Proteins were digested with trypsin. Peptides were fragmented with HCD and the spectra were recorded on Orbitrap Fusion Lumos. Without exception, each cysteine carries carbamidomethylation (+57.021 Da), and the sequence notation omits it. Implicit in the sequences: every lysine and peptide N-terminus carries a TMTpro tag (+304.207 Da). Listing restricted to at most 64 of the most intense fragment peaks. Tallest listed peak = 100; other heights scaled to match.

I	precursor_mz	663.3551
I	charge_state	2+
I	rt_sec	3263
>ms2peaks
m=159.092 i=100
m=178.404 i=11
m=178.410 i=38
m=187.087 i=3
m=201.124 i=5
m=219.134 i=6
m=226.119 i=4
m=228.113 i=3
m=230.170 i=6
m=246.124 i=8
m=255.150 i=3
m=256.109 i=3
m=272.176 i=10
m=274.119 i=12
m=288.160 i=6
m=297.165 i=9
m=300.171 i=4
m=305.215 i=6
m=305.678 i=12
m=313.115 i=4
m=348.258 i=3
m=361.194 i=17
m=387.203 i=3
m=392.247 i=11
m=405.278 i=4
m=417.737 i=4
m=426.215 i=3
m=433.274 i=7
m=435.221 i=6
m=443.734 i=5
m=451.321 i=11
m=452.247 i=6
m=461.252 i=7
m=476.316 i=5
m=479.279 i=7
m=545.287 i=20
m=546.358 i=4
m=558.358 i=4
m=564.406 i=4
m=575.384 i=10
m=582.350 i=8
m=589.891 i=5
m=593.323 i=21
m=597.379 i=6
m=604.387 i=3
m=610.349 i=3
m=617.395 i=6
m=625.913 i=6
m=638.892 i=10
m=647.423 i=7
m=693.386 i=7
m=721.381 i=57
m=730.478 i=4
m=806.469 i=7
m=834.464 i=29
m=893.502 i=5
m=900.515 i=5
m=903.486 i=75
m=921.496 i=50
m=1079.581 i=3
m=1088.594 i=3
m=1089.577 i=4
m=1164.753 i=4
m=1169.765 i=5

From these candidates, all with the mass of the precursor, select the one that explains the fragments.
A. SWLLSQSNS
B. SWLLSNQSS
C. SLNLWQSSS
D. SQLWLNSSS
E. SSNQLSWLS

E, that is, SSNQLSWLS. The counts of b and y ions that match are 1 for A, 1 for B, 1 for C, 1 for D and 7 for E.

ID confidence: 99%
Ions assigned: 159.092 immonium W, 201.124 y2-H2O, 219.134 y2, 246.124 internal-SW-CO, 256.109 internal-SW-H2O, 272.176 internal-WL-CO, 274.119 internal-SW, 300.171 internal-WL, 305.215 whole tag, 387.203 y3-H2O, 392.247 b1, 479.279 b2, 593.323 b3, 693.386 a4, 721.381 b4, 806.469 a5, 834.464 b5, 893.502 a6, 903.486 b6-H2O, 921.496 b6